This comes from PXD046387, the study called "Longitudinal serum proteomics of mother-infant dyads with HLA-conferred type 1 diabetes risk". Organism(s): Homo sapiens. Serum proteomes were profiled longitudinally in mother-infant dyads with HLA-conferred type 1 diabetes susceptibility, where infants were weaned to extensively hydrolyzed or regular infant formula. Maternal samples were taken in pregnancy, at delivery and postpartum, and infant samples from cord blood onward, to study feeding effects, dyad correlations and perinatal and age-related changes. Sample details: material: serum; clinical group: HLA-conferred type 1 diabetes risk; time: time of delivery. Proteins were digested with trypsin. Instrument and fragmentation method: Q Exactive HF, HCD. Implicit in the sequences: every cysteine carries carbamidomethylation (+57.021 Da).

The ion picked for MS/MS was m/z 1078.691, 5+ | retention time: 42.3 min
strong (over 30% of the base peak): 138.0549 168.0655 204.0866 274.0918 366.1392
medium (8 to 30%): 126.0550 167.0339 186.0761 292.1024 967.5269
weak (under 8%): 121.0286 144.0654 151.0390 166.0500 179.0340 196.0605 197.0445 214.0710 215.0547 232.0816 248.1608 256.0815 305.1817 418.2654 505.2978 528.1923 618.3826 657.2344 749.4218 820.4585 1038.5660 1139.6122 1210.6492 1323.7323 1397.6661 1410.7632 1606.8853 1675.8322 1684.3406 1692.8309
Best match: no reliable match
Neutral mass: 5388.419 Da